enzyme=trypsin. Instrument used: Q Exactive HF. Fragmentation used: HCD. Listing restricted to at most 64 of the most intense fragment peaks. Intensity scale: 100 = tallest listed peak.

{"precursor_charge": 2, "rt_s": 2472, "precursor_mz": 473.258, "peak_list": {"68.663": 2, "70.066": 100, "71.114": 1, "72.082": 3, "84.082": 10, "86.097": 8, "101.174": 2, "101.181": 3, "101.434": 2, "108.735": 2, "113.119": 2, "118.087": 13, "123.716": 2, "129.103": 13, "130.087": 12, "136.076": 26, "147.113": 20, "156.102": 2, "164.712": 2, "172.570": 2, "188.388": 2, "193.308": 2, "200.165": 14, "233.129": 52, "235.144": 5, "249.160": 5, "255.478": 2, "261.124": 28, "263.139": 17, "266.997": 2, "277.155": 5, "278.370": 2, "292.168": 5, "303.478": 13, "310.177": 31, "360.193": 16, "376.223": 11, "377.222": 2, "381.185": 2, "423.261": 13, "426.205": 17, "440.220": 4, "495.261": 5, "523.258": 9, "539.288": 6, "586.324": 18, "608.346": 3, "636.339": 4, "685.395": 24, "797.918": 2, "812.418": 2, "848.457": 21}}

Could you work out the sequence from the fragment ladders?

Precursor: m/z 473.258; charge: 2+; neutral mass: 944.501 Da.

Starting from water plus a proton (19.018), the y series reads from the C-terminus:
y1 147.113: +128.095 = K
y2 310.177: +163.064 = Y
y3 423.261: +113.084 = L/I
y4 586.324: +163.063 = Y
y5 685.395: +99.071 = V
y6 848.457: +163.062 = Y
What remains between the final y ion and the whole peptide (MH+)? 97.05 = P

Start at 1.007 (a proton) and follow the b series from the N-terminus:
b2 261.124: +260.117 = a gap that may be L/I + M(+15.99), or P + Y (this step gives no order)
b3 360.193: +99.069 = V
b4 523.258: +163.065 = Y
b5 636.339: +113.081 = L/I
Going from the last b ion to the whole peptide (MH+ minus water): 291.16 = a gap that may be K + Y (this step gives no order)

The matched sequence, PYVYLYK, has a theoretical mass of 944.501 Da. The mass differences alone cannot distinguish L from I.

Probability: 0.99
Annotation:
147.11,y1
310.18,y2
423.26,y3
586.32,y4
685.40,y5
848.46,y6
261.12,b2
360.19,b3
523.26,b4
636.34,b5
129.10,y1-H2O
130.09,y1-NH3
292.17,y2-H2O
233.13,a2
495.26,a4
608.35,a5
235.14,int. YV-CO
249.16,int. YL-CO
263.14,int. YV
277.16,int. YL
376.22,int. VYL
426.21,int. YVY
440.22,int. YLY
539.29,int. YVYL
70.07,imm P
72.08,imm V
84.08,imm K-NH3
86.10,imm L/I
136.08,imm Y